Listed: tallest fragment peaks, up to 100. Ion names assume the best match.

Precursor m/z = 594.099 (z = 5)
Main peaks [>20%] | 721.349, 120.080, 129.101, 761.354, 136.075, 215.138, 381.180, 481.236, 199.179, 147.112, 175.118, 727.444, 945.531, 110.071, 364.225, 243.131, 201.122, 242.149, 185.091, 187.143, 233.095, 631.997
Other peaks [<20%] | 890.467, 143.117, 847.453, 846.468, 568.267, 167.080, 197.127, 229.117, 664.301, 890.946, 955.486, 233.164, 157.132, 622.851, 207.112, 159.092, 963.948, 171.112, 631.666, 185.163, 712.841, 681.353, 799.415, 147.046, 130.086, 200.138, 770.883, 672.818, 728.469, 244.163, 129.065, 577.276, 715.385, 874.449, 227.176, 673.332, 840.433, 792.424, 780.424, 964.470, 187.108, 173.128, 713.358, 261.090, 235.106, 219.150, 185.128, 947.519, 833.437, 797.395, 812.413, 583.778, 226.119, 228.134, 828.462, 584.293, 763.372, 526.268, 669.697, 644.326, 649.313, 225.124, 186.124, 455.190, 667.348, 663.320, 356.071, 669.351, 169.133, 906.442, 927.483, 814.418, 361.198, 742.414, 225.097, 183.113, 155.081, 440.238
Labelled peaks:
ion	m/z
y1	175.118
y2	361.198
y4	577.276
y5	664.301
y6	761.354
y6++	381.180
y7	874.449
y16++	906.442
y17++	963.948
b2	215.138
b5	568.267
b6	681.353
b7	780.424
b8	927.483
b22+++	797.395
b2-H2O	197.127
a2	187.143
imm. H	110.071
imm. F	120.080
imm. W	159.092
Best hit: LTESHIVFIDGN[Deamidated]GKHEEGKLPSSEWR 0.80

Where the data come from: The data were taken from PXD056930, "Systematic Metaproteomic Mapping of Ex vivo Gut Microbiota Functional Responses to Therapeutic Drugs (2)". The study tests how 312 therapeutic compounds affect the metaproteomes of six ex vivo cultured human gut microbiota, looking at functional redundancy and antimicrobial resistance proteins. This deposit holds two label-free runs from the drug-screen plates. The sample: organism: human gut metagenome; material: feces (ex vivo cultured gut microbiota). Cleavage enzyme: trypsin. Fragmentation: HCD; instrument: Orbitrap Exploris 480.